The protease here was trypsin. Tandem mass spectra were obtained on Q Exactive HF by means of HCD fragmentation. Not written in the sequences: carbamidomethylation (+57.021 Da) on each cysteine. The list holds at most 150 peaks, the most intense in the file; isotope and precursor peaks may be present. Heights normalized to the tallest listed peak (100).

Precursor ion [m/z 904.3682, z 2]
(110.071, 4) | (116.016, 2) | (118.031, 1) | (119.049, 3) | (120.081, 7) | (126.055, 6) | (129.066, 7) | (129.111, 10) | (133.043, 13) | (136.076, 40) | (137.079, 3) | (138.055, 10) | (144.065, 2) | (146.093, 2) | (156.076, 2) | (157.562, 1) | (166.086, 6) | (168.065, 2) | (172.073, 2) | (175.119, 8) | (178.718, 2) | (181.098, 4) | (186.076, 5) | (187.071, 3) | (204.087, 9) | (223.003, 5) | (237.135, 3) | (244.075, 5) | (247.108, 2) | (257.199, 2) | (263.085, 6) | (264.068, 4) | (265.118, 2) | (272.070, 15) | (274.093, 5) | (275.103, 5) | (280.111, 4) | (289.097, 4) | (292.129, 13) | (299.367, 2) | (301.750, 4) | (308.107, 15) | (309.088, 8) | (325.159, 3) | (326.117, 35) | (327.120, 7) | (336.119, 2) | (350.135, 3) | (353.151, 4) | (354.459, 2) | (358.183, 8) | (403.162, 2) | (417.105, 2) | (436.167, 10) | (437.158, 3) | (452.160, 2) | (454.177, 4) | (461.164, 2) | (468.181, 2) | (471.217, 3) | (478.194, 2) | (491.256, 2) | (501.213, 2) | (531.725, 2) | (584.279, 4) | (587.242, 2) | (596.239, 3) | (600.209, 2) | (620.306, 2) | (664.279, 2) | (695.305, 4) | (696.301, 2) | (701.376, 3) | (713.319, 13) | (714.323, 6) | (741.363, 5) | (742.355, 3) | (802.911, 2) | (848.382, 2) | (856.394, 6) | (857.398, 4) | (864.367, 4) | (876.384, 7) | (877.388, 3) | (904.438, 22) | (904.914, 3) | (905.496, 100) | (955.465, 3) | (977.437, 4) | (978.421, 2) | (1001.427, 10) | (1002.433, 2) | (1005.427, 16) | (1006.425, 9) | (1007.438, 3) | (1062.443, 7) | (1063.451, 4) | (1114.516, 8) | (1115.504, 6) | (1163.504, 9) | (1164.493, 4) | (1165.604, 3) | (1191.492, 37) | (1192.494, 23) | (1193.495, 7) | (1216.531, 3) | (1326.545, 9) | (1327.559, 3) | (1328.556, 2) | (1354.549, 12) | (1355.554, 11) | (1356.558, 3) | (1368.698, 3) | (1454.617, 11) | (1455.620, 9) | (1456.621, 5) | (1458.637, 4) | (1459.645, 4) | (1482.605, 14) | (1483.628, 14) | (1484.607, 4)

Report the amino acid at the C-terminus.
F (phenylalanine).

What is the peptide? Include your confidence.
SGGRPEEYEGEYQCF
ID confidence: 0.99

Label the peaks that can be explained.
166.086  y1
326.117  y2
454.177  y3
358.183  b4
584.279  b6
713.319  b7
876.384  b8
1005.427  b9
1062.443  b10
531.725  b10++
1191.492  b11
596.239  b11++
1354.549  b12
1482.605  b13
308.107  y2-H2O
436.167  y3-H2O
600.209  y4-NH3
695.305  b7-H2O
587.242  b11-H2O++
977.437  a9
1454.617  a13
350.135  internal YEG
452.160  internal YQC
478.194  internal GEYQ
120.081  immonium F
133.043  immonium C(cam)
136.076  immonium Y
137.079  immonium Y isotope
327.120  y2 isotope
714.323  b7 isotope
877.388  b8 isotope
1006.425  b9 isotope
1063.451  b10 isotope
1192.494  b11 isotope
1193.495  b11 2nd isotope
1355.554  b12 isotope
1356.558  b12 2nd isotope
1455.620  a13 isotope
1456.621  a13 2nd isotope

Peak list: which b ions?
b4, b6, b7, b8, b9, b10, b11, b12 and b13.

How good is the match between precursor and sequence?
The calculated value is m/z 904.3650, and the resulting error is +3.5 ppm.

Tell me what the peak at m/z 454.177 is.
The peak at m/z 454.177 is the ion y3, which here means the last 3 residues (QCF), charge 1+.